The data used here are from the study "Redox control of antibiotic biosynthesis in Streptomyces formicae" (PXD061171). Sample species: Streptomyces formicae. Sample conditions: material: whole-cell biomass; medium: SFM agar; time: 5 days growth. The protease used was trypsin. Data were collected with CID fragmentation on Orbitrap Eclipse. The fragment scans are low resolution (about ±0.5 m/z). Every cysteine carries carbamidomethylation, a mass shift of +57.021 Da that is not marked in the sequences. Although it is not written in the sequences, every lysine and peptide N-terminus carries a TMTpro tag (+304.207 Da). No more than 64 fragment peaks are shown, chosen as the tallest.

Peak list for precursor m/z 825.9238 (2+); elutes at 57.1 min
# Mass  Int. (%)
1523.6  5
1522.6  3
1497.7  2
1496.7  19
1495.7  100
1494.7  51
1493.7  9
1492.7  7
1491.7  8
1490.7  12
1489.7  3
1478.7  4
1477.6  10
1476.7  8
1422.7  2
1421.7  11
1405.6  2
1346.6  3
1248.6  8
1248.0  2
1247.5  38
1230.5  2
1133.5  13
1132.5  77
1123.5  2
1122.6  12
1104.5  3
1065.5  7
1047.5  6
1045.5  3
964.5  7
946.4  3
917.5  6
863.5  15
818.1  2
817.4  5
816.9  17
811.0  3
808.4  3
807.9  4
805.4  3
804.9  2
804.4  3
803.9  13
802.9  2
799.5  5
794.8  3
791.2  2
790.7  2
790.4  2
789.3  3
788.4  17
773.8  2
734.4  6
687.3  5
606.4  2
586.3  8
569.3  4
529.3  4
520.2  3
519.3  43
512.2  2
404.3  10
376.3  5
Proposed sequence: VDSQETTGPWAR
Posterior probability: 99%
Calculated mass: 1649.8334 Da | Error: -0.2 ppm | Share of listed intensity explained: 51% | Bonds covered: 10 of 11 | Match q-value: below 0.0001 | Order not fixed by the main ion series: P9-W10
Identified fragments:
  529.3 y4
  586.3 y5
  687.3 y6
  788.4 y7
  917.5 y8
  1045.5 y9
  1132.5 y10
  1247.5 y11
  404.3 b1
  519.3 b2
  606.4 b3
  734.4 b4
  863.5 b5
  964.5 b6
  1065.5 b7
  1122.6 b8
  1405.6 b10
  1476.7 b11
  569.3 y5-17
  1230.5 y11-17
  946.4 b6-18
  1047.5 b7-18
  1104.5 b8-18
  376.3 a1
  816.9 precursor-18^2+
  520.2 b2 isotope
  789.3 y7 isotope
  1123.5 b8 isotope
  1133.5 y10 isotope